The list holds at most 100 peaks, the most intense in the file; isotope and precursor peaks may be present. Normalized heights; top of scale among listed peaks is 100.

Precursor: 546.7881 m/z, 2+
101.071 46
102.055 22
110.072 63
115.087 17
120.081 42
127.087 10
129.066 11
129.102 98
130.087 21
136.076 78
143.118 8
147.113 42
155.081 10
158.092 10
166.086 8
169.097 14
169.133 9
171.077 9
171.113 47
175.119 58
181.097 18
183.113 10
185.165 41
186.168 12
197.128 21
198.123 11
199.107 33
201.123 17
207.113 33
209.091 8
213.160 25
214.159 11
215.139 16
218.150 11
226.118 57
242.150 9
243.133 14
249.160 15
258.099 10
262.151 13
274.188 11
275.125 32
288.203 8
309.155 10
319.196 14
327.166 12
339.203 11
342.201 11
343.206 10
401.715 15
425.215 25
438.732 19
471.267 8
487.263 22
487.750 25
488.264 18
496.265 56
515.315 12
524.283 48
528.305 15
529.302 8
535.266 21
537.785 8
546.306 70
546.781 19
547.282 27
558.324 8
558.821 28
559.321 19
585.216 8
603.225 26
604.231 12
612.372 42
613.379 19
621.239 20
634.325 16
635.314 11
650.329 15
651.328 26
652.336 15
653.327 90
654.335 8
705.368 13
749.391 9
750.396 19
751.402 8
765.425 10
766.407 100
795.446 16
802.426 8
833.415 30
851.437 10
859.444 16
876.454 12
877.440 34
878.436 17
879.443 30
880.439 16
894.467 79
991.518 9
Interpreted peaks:
- 175.119: y1
- 262.151: y2
- 425.215: y3
- 524.283: y4
- 653.327: y5
- 766.407: y6
- 894.467: y7
- 991.518: y8
- 496.265: y8²⁺
- 199.107: b2
- 327.166: b3
- 158.092: y1-NH3
- 635.314: y5-H2O
- 749.391: y6-NH3
- 876.454: y7-H2O
- 877.440: y7-NH3
- 438.732: y7-H2O²⁺
- 487.263: y8-H2O²⁺
- 487.750: y8-NH3²⁺
- 181.097: b2-H2O
- 309.155: b3-H2O
- 651.328: b6-NH3
- 171.113: a2
- 537.785: parent-H2O²⁺
- 339.203: internal PQI
- 342.201: internal IQ[Deamidated]V
- 101.071: imm. Q
- 136.076: imm. Y
- 652.336: b6-NH3 13C
- 654.335: y5 13C
- 878.436: y7-NH3 13C
Match: TPQIQ[Deamidated]VYSR (confidence 0.99)
Mods: deamidation on Q5
Matched intensity: 41%
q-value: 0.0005
Protein match: Beta-2-microglobulin (B2m, P01887)
Organism: Mus musculus

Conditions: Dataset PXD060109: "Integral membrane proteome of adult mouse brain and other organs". The sample was sourced from Mus musculus. Sample details: genotype: wild type; material: lung; extract: integral membrane fraction (carbonate-extracted); time: adult. Protease: trypsin.